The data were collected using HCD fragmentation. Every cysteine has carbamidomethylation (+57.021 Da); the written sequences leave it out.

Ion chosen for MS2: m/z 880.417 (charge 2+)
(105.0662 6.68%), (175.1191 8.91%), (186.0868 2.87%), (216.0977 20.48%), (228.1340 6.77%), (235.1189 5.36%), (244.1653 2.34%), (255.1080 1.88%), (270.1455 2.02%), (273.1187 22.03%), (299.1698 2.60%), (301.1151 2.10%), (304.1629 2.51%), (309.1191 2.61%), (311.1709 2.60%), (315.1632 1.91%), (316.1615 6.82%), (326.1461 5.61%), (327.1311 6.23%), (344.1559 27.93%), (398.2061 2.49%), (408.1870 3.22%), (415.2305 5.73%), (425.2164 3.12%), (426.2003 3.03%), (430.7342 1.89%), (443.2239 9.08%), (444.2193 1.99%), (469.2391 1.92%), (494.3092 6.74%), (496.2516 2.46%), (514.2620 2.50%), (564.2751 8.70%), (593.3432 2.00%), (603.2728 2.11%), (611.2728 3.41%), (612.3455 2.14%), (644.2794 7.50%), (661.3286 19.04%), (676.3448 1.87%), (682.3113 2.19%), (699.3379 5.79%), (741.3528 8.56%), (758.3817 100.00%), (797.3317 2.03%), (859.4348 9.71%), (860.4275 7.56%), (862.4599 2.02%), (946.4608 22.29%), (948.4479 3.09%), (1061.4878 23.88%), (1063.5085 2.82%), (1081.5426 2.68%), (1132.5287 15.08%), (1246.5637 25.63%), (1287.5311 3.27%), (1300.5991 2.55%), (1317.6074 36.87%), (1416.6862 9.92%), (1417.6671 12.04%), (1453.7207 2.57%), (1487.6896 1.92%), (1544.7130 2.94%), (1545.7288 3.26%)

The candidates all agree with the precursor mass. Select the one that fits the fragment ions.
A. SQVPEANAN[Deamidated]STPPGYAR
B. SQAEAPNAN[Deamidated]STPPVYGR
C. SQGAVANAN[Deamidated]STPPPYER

C - SQGAVANAN[Deamidated]STPPPYER.

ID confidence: 0.99
Identified fragments: 175.1191 -> y1+ +R | 304.1629 -> y2+ +E | 564.2751 -> y4+ +PY | 661.3286 -> y5+ +P | 758.3817 -> y6+ +P | 859.4348 -> y7+ +T | 946.4608 -> y8+ +S | 1061.4878 -> y9+ +N[Deamidated] | 1132.5287 -> y10+ +A | 1246.5637 -> y11+ +N | 1317.6074 -> y12+ +A | 1416.6862 -> y13+ +V | 1487.6896 -> y14+ +A | 1544.7130 -> y15+ +G | 216.0977 -> b2+ +SQ | 273.1187 -> b3+ +G | 344.1559 -> b4+ +A | 443.2239 -> b5+ +V | 514.2620 -> b6+ +A | 699.3379 -> b8+ +NA | 741.3528 -> y6-NH3+ | 255.1080 -> b3-H2O+ | 326.1461 -> b4-H2O+ | 327.1311 -> b4-NH3+ | 425.2164 -> b5-H2O+ | 426.2003 -> b5-NH3+ | 496.2516 -> b6-H2O+ | 611.2728 -> b7-NH3+ | 682.3113 -> b8-NH3+ | 797.3317 -> b9-NH3+ | 316.1615 -> a4+ | 415.2305 -> a5+ | 186.0868 -> internal QG | 228.1340 -> internal GAV | 299.1698 -> internal GAVA | 301.1151 -> internal NAN[Deamidated] | 1545.7288 -> y15+ 13C